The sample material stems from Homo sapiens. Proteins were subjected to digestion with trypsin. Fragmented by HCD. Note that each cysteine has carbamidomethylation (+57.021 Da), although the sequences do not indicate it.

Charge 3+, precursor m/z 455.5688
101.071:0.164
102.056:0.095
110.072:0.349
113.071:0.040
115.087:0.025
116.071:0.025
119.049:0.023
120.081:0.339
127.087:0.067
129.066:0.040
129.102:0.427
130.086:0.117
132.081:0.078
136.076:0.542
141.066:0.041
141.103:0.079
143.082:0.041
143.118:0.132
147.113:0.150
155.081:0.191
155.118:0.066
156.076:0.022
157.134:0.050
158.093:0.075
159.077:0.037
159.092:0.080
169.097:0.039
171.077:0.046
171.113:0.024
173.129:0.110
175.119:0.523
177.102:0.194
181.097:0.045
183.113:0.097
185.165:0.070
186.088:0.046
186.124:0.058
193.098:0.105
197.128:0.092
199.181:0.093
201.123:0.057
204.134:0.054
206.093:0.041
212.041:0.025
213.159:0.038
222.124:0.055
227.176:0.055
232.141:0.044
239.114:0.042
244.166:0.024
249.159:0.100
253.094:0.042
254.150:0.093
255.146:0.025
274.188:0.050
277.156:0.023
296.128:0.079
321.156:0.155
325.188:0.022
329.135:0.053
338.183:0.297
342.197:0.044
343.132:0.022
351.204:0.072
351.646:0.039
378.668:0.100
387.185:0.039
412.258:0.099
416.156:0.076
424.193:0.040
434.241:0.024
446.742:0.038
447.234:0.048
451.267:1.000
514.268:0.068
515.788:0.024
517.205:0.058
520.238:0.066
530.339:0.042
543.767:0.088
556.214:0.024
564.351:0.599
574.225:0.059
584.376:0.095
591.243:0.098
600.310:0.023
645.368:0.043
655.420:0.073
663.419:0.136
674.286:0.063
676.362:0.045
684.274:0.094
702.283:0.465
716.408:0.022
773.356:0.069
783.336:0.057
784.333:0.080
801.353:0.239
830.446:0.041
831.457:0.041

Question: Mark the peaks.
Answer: 451.27 y3, 564.35 y4, 136.08 imm(Y), 175.12 y1, 702.28 b6, 110.07 imm(H), 338.18 y2, 801.35 b7, 101.07 imm(Q), 321.16 y2-NH3, 663.42 y5, 249.16 int IY-CO, 684.27 b6-H2O, 199.18 int II-CO, 784.33 b7-NH3, 416.16 b3, 158.09 y1-NH3, 185.17 int VI-CO, 773.36 a7, 514.27 b9(2+), 674.29 a6, 574.23 b5, 517.21 b4, 783.34 b7-H2O, 227.18 int II, 186.09 int GQ, 239.11 int HT, 253.09 int N[+0.9840]H, 141.07 int TG-H2O, 424.19 int HTGQ, 351.65 b6(2+), 213.16 int VI, 159.08 int TG, 434.24 y3-NH3, 556.21 b5-H2O, 277.16 int IY, 343.13 b6-NH3(2+)

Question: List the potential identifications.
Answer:
1) YN[+0.9840]HTGQVIIYR (99%)

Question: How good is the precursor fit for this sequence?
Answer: Compared with the calculated m/z (455.5701), the error amounts to -2.8 ppm.